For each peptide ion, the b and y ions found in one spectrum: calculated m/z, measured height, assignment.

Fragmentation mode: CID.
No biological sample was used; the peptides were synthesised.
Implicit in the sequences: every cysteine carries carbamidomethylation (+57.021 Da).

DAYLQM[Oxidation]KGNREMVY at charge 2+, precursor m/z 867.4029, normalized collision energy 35
350.13, 0.304 b3
463.22, 0.130 b4
591.28, 0.087 b5
597.29, 0.087 b10(2+)
661.81, 0.130 b11(2+)
692.84, 0.130 y11(2+)
697.33, 0.130 y5
727.33, 0.304 b12(2+)
738.31, 0.174 b6
774.37, 0.174 y12(2+)
776.87, 0.913 b13(2+)
809.89, 1.000 y13(2+)
811.38, 0.130 y6
996.49, 0.217 y8
1143.53, 0.174 y9
1193.57, 0.043 b10
1271.59, 0.130 y10
1384.67, 0.043 y11

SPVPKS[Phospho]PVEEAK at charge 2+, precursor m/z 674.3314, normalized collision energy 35
218.15, 0.080 y2
284.16, 0.170 b3
347.19, 0.070 y3
381.21, 0.020 b4
476.24, 0.090 y4
484.23, 0.290 y8(2+)
509.31, 0.050 b5
532.75, 1.000 y9(2+)
575.30, 0.010 y5
582.29, 0.390 y10(2+)
601.28, 0.030 b11(2+)
630.82, 0.050 y11(2+)
839.35, 0.080 y7
872.43, 0.040 b8
967.45, 0.190 y8
1001.47, 0.060 b9
1064.50, 0.560 y9
1130.51, 0.080 b10
1163.57, 0.020 y10
1201.55, 0.030 b11

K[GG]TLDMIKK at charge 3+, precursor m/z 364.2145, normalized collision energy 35
147.11, 0.100 y1
172.60, 0.010 b2(2+)
194.65, 0.030 y3(2+)
229.14, 0.050 b3(2+)
260.17, 1.000 y4(2+)
275.21, 0.100 y2
286.66, 0.040 b4(2+)
317.68, 0.240 y5(2+)
344.19, 0.230 b2
352.18, 0.510 b5(2+)
374.23, 0.180 y6(2+)
388.29, 0.180 y3
424.75, 0.130 y7(2+)
457.28, 0.080 b3
472.77, 0.020 b7(2+)
519.33, 0.190 y4
572.30, 0.280 b4
634.36, 0.220 y5
703.34, 0.050 b5
747.44, 0.040 y6
816.43, 0.040 b6
848.49, 0.070 y7

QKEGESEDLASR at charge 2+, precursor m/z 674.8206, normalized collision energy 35
257.16, 0.052 b2
262.15, 0.130 y2
333.19, 0.156 y3
386.20, 0.143 b3
446.27, 0.896 y4
453.71, 0.026 y8(2+)
546.74, 0.026 y10(2+)
561.30, 0.351 y5
572.27, 0.091 b5
587.76, 0.065 b11(2+)
610.79, 0.195 y11(2+)
659.30, 0.065 b6
690.34, 0.234 y6
777.37, 0.831 y7
788.34, 0.052 b7
903.37, 0.312 b8
906.42, 0.143 y8
963.44, 0.675 y9
1016.45, 0.052 b9
1087.49, 0.052 b10
1092.48, 1.000 y10
1174.52, 0.052 b11
1220.58, 0.026 y11

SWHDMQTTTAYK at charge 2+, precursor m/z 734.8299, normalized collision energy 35
310.18, 0.020 y2
381.21, 0.010 y3
393.16, 0.040 b6(2+)
411.18, 0.090 b3
482.26, 0.020 y4
526.20, 0.070 b4
580.25, 0.020 b10(2+)
583.31, 0.020 y5
598.27, 1.000 y10(2+)
657.24, 0.040 b5
684.36, 0.030 y6
691.31, 0.030 y11(2+)
785.30, 0.020 b6
812.41, 0.050 y7
886.35, 0.020 b7
943.46, 0.150 y8
1058.48, 0.350 y9
1159.48, 0.030 b10
1195.54, 0.040 y10
1322.55, 0.030 b11

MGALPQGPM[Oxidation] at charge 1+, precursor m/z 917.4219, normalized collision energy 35
263.11, 0.010 y2
320.13, 0.070 y3
545.24, 1.000 y5
598.30, 0.080 b6
655.32, 0.120 b7
658.32, 0.070 y6
729.36, 0.010 y7
752.38, 0.040 b8

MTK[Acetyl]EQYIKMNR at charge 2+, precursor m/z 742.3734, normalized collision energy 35
289.16, 0.130 y2
330.65, 0.030 b5(2+)
403.20, 0.160 b3
412.19, 0.060 b6(2+)
420.20, 0.460 y3
468.73, 0.040 b7(2+)
476.76, 0.140 y7(2+)
532.24, 0.150 b4
541.28, 0.070 y8(2+)
548.30, 1.000 y4
626.33, 0.790 y9(2+)
655.32, 0.020 b10(2+)
660.30, 0.140 b5
661.38, 0.530 y5
676.85, 0.500 y10(2+)
823.37, 0.240 b6
824.44, 0.570 y6
936.45, 0.230 b7
952.50, 0.770 y7
1064.54, 0.100 b8
1081.55, 0.710 y8
1195.58, 0.200 b9
1251.65, 0.150 y9
1309.63, 0.120 b10
1352.70, 0.040 y10

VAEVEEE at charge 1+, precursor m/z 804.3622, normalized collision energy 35
277.10, 0.020 y2
300.16, 0.100 b3
399.22, 0.210 b4
406.15, 0.100 y3
505.21, 0.150 y4
528.27, 0.590 b5
634.26, 0.130 y5
657.31, 1.000 b6
705.29, 0.020 y6

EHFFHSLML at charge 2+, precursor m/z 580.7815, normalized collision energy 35
263.14, 0.100 y2
267.11, 0.030 b2
300.66, 0.020 y5(2+)
349.66, 0.010 b5(2+)
374.20, 0.020 y6(2+)
376.23, 0.020 y3
393.17, 0.010 b6(2+)
414.18, 0.050 b3
447.73, 0.020 y7(2+)
449.71, 0.420 b7(2+)
463.26, 0.040 y4
515.23, 1.000 b8(2+)
516.26, 0.360 y8(2+)
561.25, 0.050 b4
600.32, 0.010 y5
698.30, 0.040 b5
747.39, 0.060 y6
785.34, 0.030 b6
894.45, 0.080 y7
898.42, 0.140 b7
1029.46, 0.050 b8